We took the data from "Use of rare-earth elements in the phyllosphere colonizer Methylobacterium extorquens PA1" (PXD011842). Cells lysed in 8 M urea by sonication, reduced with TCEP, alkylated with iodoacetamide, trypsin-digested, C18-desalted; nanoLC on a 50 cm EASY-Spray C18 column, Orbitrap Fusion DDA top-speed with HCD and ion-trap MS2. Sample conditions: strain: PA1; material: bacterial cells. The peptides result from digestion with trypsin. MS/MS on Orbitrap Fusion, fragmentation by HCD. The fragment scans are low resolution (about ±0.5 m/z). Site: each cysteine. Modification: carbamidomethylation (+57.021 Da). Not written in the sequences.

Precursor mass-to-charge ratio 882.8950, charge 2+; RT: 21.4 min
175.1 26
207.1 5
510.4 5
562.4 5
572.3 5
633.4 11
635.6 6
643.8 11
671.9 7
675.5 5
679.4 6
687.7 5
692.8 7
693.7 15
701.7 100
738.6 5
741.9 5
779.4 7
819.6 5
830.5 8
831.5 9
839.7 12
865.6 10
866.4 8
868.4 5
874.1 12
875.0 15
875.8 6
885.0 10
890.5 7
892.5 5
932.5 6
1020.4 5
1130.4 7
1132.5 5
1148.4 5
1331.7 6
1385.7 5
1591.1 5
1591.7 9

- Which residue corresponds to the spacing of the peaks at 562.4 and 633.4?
  The distance between the peaks is 71.0, which fits the residue mass of alanine (A), 71.0.

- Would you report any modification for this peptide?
  No reportable modification.

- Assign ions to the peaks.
  y1 at 175.1 | y5 at 562.4 | y6 at 633.4 | y9 at 890.5 | y10(2+) at 510.4 | y11 at 1148.4 | y13(2+) at 701.7 | y15(2+) at 839.7 | b8 at 932.5 | b10 at 1132.5 | b12 at 1331.7 | b14(2+) at 738.6 | y11-H2O at 1130.4 | y12-H2O(2+) at 643.8 | y15-H2O(2+) at 830.5 | a2 at 207.1 | precursor-H2O(2+) at 874.1

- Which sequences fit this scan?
  SFEPREEGAEAQSGDR
Certainty: almost certain
Runners-up: none found

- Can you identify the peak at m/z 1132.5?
  The ion b10 gives the peak at m/z 1132.5; it corresponds to the first 10 residues (SFEPREEGAE), charge 1+.

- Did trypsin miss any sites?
  The enzyme failed to cut after R5, giving a count of 1.

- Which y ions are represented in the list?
  y1, y5, y6, y9, y10, y11, y13 and y15.